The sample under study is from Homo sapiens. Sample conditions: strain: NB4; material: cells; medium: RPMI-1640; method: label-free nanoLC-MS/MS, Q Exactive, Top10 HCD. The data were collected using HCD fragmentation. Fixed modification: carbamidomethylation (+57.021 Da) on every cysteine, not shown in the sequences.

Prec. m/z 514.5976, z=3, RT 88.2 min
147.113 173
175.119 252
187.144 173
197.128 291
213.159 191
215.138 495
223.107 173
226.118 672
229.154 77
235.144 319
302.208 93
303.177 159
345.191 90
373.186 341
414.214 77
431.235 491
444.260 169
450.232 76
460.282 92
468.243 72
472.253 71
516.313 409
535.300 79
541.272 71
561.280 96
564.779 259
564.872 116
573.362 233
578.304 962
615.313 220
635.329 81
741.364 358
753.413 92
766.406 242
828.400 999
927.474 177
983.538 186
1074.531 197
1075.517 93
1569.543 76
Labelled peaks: 175.119: y1+ +R, 303.177: y2+ +Q, 431.235: y3+ +Q, 578.304: y4+ +F, 741.364: y5+ +Y, 828.400: y6+ +S, 927.474: y7+ +V, 1074.531: y8+ +F, 468.243: b4+, 615.313: b5+ +F, 414.214: y3-NH3+, 561.280: y4-NH3+, 450.232: b4-H2O+, 215.138: a2+, 226.118: internal PQ, 373.186: internal PQF, 472.253: internal PQFV
Assignment: ELPQFVSYFQQR
Confidence: 99%
Chemical formula: C72H104N18O20
Monoisotopic mass: 1540.7674 Da
Share of listed intensity explained: 60%
Backbone bonds with an ion: 8 of 11
Species: Homo sapiens
Stretches of unproven order: E1-Q4